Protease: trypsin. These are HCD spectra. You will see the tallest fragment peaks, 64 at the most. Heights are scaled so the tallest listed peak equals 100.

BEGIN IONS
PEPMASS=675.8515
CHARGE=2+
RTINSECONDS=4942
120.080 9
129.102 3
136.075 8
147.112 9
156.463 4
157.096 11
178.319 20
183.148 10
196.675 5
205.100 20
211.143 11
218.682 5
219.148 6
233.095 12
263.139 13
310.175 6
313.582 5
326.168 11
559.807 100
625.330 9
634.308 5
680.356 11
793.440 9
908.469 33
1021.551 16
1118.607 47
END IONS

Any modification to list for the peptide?
Modifications to report: none.

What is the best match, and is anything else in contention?
TMPLDLADALYK, very strong, 99%

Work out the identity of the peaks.
129.102 y1-18, 136.075 imm. Y, 147.112 y1, 183.148 internal PL-28, 205.100 a2, 211.143 internal PL, 233.095 b2, 310.175 y2, 326.168 internal PLD, 559.807 y10^2+, 625.330 y11^2+, 680.356 y6, 793.440 y7, 908.469 y8, 1021.551 y9, 1118.607 y10

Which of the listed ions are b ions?
b2.

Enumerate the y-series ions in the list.
y1, y2, y6, y7, y8, y9, y10 and y11.